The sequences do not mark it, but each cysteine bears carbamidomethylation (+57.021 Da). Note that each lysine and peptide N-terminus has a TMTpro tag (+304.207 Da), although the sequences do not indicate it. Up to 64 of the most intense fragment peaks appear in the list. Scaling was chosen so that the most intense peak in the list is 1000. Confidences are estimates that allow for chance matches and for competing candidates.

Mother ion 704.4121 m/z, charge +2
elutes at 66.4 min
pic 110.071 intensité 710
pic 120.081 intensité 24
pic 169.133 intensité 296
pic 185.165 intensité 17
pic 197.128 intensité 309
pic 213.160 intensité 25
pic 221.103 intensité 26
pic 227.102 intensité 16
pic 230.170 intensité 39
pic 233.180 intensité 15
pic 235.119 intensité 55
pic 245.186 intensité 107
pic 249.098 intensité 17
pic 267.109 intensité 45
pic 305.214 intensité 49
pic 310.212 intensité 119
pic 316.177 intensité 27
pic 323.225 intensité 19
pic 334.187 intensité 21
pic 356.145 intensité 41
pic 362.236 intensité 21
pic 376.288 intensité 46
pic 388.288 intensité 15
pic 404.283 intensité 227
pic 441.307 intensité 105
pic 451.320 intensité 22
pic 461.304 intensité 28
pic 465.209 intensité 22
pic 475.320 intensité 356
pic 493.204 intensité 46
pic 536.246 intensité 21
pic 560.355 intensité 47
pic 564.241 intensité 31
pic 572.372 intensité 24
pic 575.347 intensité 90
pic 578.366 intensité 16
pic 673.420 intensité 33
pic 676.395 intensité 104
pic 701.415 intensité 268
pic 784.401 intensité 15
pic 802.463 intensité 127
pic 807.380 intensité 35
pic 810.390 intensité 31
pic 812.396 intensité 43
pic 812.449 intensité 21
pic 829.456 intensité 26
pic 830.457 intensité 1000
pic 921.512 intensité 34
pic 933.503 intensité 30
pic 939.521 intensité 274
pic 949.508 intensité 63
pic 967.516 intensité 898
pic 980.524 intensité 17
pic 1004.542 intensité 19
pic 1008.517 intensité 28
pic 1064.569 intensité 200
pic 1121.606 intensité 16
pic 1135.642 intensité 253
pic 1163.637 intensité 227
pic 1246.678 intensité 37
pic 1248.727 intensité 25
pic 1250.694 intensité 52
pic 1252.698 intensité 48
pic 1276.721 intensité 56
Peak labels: 245.186 (y(2)), 441.307 (y(4)), 578.366 (y(5)), 933.503 (y(8)), 1004.542 (y(9)), 404.283 (b(1)), 475.320 (b(2)), 572.372 (b(3)), 701.415 (b(4)), 830.457 (b(5)), 967.516 (b(6)), 1064.569 (b(7)), 1163.637 (b(8)), 1276.721 (b(9)), 812.449 (b(5)-18), 949.508 (b(6)-18), 376.288 (a(1)), 673.420 (a(4)), 802.463 (a(5)), 939.521 (a(6)), 1135.642 (a(8)), 1248.727 (a(9)), 169.133 (internal PV-28), 185.165 (internal VL-28), 197.128 (internal PV), 213.160 (internal VL), 227.102 (internal PE), 235.119 (internal HP), 249.098 (internal EH-18), 267.109 (internal EH), 310.212 (internal PVL), 334.187 (internal HPV), 356.145 (internal PEE), 493.204 (internal PEEH), 110.071 (imm H), 305.214 (tag ion)
Best match: VAPEEHPVLL (99%)
PTMs: only the fixed ones | Formula: C59[13C]7H107N13[15N]2O18 | Calculated monoisotopic mass: 1406.8094 Da | Precursor mass error: +0.2 ppm | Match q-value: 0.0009 | Termini: one end was not made by the enzyme

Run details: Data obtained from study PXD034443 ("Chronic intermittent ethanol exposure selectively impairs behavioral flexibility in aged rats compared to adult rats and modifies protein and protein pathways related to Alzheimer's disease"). The biological material was derived from Rattus norvegicus. Recorded for this sample: material: hippocampus; time: young adult (8 weeks old at start); tmt mix: ethanol gavage and water gavage rats; fraction: 16. Proteins were proteolysed with trypsin. Note that the instrument was Q Exactive HF.